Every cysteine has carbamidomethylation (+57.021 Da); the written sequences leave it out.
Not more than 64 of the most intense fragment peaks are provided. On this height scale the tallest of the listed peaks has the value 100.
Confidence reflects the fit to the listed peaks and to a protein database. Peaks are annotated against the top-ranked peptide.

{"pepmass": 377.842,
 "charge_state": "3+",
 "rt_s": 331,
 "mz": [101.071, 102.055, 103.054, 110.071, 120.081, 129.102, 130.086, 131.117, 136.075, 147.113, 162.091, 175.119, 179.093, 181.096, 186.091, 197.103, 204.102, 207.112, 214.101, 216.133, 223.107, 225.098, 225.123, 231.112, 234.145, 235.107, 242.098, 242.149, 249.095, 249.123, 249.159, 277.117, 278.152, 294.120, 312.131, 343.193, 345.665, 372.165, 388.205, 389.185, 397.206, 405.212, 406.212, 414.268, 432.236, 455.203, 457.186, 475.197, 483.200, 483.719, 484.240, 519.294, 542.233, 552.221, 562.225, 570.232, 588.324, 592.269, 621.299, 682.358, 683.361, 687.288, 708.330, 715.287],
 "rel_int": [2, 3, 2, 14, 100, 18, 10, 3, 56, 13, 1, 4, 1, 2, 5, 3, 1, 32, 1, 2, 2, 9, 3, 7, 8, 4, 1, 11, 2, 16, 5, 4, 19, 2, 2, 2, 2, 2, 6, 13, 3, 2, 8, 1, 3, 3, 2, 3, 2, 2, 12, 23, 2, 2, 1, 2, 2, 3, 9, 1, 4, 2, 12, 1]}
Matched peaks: 120.081 imm. F, 136.075 imm. Y, 207.112 internal-FS-28, 129.102 y1-18, 249.123 a2, 110.071 imm. H, 147.113 y1, 484.240 y4, 708.330 y6, 130.086 y1-17, 225.098 internal-SH, 621.299 y5, 234.145 y2, 277.117 b2, 235.107 internal-FS, 397.206 y3, 197.103 internal-SH-28, 102.055 imm. E, 216.133 y2-18, 294.120 internal-SHS-18, 345.665 y6-18^2+, 483.719 y8-18^2+, 312.131 internal-SHS, 372.165 p-17^3+
Putative peptide: FEFSHSYSK
Conf.: near certain
Theoretical neutral mass: 1130.5033 Da; Share of listed intensity explained: 68%; Bond coverage: 7 of 8; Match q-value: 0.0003; Neutral mass: 1130.504 Da

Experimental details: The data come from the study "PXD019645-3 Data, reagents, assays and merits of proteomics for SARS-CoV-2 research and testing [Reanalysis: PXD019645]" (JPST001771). Recorded for this sample: material: cells. Proteins were cut into peptides with trypsin. The mass spectrometer was Orbitrap Fusion Lumos.